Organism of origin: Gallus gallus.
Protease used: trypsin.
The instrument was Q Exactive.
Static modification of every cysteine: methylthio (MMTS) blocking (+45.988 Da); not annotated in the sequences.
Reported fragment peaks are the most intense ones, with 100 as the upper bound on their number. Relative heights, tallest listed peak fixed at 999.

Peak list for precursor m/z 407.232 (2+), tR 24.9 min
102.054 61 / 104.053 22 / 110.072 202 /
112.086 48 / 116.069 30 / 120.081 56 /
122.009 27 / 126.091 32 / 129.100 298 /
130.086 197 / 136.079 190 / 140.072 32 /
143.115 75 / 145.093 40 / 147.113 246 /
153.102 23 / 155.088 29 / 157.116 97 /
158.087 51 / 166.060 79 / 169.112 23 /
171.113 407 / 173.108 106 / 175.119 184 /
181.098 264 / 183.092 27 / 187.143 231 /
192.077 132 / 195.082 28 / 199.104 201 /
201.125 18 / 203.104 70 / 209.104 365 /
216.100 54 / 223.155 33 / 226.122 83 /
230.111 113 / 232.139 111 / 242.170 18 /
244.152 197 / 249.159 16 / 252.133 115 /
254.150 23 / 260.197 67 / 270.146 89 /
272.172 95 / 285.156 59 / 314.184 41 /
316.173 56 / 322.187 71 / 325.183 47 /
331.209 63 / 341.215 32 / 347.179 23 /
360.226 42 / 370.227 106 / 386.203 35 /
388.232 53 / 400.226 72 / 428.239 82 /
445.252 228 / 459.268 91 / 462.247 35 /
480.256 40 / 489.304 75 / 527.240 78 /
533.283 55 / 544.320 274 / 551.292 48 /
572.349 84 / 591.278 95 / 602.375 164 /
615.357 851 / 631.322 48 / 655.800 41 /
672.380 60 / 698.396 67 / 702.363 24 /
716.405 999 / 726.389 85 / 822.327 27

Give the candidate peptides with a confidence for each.
PTAVNVGR (0.99)

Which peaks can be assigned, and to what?
mz,ion
175.12,y1+
232.14,y2+
331.21,y3+
445.25,y4+
544.32,y5+
615.36,y6+
716.41,y7+
270.15,b3+
314.18,y3-NH3+
698.40,y7-H2O+
181.10,b2-H2O+
252.13,b3-H2O+
171.11,a2+
285.16,internal AVN
386.20,internal TAVN
112.09,Imm-R-NH3

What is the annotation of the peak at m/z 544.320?
Ion: y5+. m/z: 544.320. Corresponds to the last 5 residues (VNVGR), charge 1+.

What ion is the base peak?
The ion at m/z 716.405 is y7+, corresponding to the last 7 residues (TAVNVGR), charge 1+.

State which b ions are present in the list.
b3.

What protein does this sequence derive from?
Methylthioribose-1-phosphate isomerase (MRI1, A0A8V0XJU7), residues 105 to 112.